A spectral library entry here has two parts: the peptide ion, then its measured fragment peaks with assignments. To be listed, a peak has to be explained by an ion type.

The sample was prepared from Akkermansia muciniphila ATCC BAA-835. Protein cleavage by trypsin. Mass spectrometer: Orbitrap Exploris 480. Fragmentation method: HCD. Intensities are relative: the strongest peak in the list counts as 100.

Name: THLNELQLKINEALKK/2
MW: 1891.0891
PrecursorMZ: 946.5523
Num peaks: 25
129.10 59 y(1)-H2O
239.11 100 b(2)
275.21 31 y(2)
352.20 68 b(3)
459.33 19 y(4)
466.24 19 b(4)
595.28 42 b(5)
702.42 26 y(6)
708.37 34 b(6)
809.46 25 b(14)²⁺
815.50 23 y(7)
827.50 33 y(14)²⁺
828.00 53 y(14)²⁺ M+1
836.42 33 b(7)
873.51 18 b(15)²⁺
874.01 32 b(15)²⁺ M+1
896.03 17 y(15)²⁺
896.54 23 y(15)²⁺ M+1
937.56 22 parent-H2O²⁺
943.60 26 y(8)
949.51 37 b(8)
1056.68 24 y(9)
1184.75 23 y(10)
1297.82 23 y(11)
1540.91 26 y(13)
Match probability: 99%

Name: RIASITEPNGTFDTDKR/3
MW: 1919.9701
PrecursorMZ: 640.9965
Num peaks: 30
102.05 17 immonium E
120.08 7 immonium F
175.12 9 y(1)
212.10 12 internal PN
269.12 5 internal PNG
303.21 36 y(2)
312.69 10 b(6)-H2O²⁺
377.22 5 b(7)-H2O²⁺
391.20 7 y(6)²⁺
428.26 12 b(4)
470.23 6 y(8)²⁺
513.35 7 a(5)
519.29 11 y(4)
520.28 6 b(10)²⁺
541.35 24 b(5)
566.77 7 y(10)-H2O²⁺
567.27 16 y(10)-NH3²⁺
575.78 34 y(10)²⁺
624.38 18 b(6)-H2O
634.32 19 y(5)
743.44 23 a(7)
771.44 100 b(7)
781.38 28 y(6)
882.43 11 y(7)
939.45 24 y(8)
982.53 5 b(9)
1036.47 5 y(9)-NH3
1053.50 15 y(9)
1133.53 9 y(10)-NH3
1150.55 21 y(10)
Match probability: 99%

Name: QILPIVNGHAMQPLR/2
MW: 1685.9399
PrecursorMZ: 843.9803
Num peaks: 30
110.07 13 immonium H
175.12 5 y(1)
183.15 11 internal LP-CO
211.14 8 internal LP
214.15 30 a(2)
224.14 8 b(2)-H2O
242.15 36 b(2)
310.21 5 internal PIV
337.22 12 b(3)-H2O
355.23 16 b(3)
385.26 12 y(3)
513.31 4 y(4)
561.80 12 y(10)²⁺
618.34 5 y(11)²⁺
644.36 6 y(5)
658.35 8 y(12)-NH3²⁺
666.86 78 y(12)²⁺
714.89 4 y(13)-NH3²⁺
715.39 12 y(6)
723.40 31 y(13)²⁺
834.97 24 parent-H2O²⁺
835.47 31 parent-NH3²⁺
852.45 8 y(7)
909.47 16 y(8)
1023.51 34 y(9)
1122.58 26 y(10)
1235.67 9 y(11)
1315.69 5 y(12)-NH3
1332.72 100 y(12)
1445.80 14 y(13)
Match probability: 99%